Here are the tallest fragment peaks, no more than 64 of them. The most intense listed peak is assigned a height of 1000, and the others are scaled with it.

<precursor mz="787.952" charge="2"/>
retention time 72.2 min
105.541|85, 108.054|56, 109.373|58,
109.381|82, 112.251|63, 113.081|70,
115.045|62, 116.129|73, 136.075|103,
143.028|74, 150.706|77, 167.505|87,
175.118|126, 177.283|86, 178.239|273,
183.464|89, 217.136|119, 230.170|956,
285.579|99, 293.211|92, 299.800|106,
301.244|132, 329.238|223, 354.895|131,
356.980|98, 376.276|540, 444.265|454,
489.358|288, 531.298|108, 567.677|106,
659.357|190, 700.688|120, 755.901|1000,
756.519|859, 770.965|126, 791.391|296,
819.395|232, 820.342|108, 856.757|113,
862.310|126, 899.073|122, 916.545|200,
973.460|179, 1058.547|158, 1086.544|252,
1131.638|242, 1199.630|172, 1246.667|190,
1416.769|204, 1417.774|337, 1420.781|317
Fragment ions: 376.28 [y1] | 489.36 [y2] | 756.52 [y5] | 916.55 [y6] | 1131.64 [y8] | 1246.67 [y9] | 329.24 [b1] | 444.27 [b2] | 531.30 [b3] | 659.36 [b4] | 973.46 [b7] | 1086.54 [b8] | 1199.63 [b9] | 301.24 [a1] | 1058.55 [a8] | 230.17 [whole tag]
Rank 1: (tmt)-VDSQC(cam)PGLLK(tmt)
Confidence: near certain
Modifications: a TMT 6/10/11-plex tag on the N-terminus, carbamidomethylation on C5 and a TMT 6/10/11-plex tag on K10
Calculated mass: 1573.8904 Da
Intensity explained: 49%
Backbone bonds with an ion: 8 of 9
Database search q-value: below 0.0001
From protein: WAP four-disulfide core domain protein 2 (WFDC2, A0ABI8A4Y9)
Observed mass: 1573.889 Da

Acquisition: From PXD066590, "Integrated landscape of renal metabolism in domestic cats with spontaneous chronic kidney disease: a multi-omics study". Species: Felis catus. Experimental condition: material: kidney cortex. The digest was prepared with trypsin. Which instrument? Orbitrap Fusion Lumos.